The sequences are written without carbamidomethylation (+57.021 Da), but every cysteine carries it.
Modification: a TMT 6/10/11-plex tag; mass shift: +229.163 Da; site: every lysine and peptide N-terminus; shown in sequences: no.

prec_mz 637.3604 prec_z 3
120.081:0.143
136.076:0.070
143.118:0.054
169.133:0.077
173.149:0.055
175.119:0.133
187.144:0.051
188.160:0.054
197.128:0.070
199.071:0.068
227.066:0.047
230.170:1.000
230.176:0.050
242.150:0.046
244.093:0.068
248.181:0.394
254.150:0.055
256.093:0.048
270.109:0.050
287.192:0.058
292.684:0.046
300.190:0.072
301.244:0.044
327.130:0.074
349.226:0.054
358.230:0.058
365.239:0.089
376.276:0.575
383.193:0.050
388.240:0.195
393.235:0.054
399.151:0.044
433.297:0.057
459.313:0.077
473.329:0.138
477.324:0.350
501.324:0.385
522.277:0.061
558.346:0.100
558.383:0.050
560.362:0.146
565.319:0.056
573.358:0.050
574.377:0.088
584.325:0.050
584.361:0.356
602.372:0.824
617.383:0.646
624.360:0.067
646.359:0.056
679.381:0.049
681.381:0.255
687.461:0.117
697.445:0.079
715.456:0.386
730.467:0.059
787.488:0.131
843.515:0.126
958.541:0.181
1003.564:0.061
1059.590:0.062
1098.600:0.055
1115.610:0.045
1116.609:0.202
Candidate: GTITIQDTGIGM[+15.9949]TK (firm)
Chemical formula: C76[13C]8H146N18[15N]2O27S
Calculated monoisotopic mass: 1909.0596 Da
Precursor mass error: -0.1 ppm
Cleavages seen: 13 of 13
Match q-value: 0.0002
From protein: Heat shock protein 75 kDa, mitochondrial (Trap1, Q5XHZ0)
Location: 154-167
Organism: Rattus norvegicus
Observed mass: 1909.059 Da
Order not fixed by the main ion series: none
Marked peaks:
y1: 376.276
y2: 477.324
y3: 624.360
y4: 681.381
b1: 287.192
b2: 388.240
b3: 501.324
b4: 602.372
b5: 715.456
b6: 843.515
b7: 958.541
b8: 1059.590
b9: 1116.609
y2-H2O: 459.313
y3-CH4SO: 560.362
y4-CH4SO: 617.383
y5-CH4SO: 730.467
y6-CH4SO: 787.488
y8-CH4SO: 1003.564
b4-H2O: 584.361
b5-H2O: 697.445
b9-H2O: 1098.600
a3: 473.329
a4: 574.377
a5: 687.461
int. IQ: 242.150
int. QD: 244.093
cleaved tag: 230.170

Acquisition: The analysed material came from Rattus norvegicus. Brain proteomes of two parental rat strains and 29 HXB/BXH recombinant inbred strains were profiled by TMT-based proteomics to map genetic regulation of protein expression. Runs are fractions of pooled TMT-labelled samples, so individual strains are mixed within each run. Sample details: material: whole brain. Peptides were produced with trypsin as the protease. The mass spectrometer used was Orbitrap Fusion, with HCD as the fragmentation method.